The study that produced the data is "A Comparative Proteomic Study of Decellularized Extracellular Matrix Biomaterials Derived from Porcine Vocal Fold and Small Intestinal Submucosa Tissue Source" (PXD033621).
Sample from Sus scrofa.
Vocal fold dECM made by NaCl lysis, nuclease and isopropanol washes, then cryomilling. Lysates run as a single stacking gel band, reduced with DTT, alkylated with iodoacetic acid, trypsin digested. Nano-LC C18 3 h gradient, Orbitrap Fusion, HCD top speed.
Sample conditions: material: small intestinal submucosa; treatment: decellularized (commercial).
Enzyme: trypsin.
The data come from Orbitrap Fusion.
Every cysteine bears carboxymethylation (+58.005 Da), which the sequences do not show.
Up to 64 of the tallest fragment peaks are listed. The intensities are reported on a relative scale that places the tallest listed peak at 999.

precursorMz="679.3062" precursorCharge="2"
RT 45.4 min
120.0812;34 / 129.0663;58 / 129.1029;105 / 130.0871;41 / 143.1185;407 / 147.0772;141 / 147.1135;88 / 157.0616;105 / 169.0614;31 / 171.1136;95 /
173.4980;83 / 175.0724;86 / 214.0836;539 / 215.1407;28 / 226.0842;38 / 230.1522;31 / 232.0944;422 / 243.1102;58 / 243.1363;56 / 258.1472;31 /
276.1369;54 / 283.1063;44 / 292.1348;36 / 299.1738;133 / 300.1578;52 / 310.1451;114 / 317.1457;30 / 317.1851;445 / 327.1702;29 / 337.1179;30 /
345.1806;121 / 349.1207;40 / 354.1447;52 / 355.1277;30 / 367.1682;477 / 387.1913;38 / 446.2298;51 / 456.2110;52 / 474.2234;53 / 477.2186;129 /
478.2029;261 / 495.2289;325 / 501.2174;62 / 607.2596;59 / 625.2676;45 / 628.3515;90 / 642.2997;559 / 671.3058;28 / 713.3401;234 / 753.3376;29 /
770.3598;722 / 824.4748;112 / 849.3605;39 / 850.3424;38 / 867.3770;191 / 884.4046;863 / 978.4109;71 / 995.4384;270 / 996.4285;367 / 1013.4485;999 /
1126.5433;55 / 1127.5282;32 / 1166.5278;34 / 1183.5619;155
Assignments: 120.0812 Imm-F | 129.0663 int(GA) | 129.1029 y1-H2O | 130.0871 y1-NH3 | 143.1185 int(GI-CO) | 147.0772 a2 | 147.1135 y1 | 157.0616 b2-H2O | 171.1136 int(GI) | 175.0724 b2 | 214.0836 b3-H2O | 215.1407 int(IE-CO) | 232.0944 b3 | 243.1102 int(NGA) | 243.1363 int(IE) | 258.1472 int(SGI) | 276.1369 int(FQ) | 292.1348 y2-H2O | 300.1578 int(GIE) | 310.1451 y2 | 317.1851 a4 | 327.1702 b4-H2O | 345.1806 b4 | 349.1207 int(QGM(+31.99)) | 367.1682 y3 | 387.1913 int(SGIE) | 446.2298 a5 | 456.2110 b5-H2O | 474.2234 b5 | 477.2186 y4-H2O | 478.2029 y4-NH3 | 495.2289 y4 | 625.2676 y5-NH3 | 642.2997 y5 | 713.3401 y6 | 753.3376 y7-NH3 | 770.3598 y7 | 867.3770 y8-NH3 | 884.4046 y8 | 995.4384 y9-H2O | 996.4285 y9-NH3 | 1013.4485 y9 | 1126.5433 y10 | 1166.5278 y11-NH3 | 1183.5619 y11
Suggested sequence: SSGIENGAFQGM(+31.99)K
Assignment confidence: 0.90
Modified residues: dioxidation on M12
Calculated monoisotopic mass: 1356.5980 Da
Matched intensity: 90%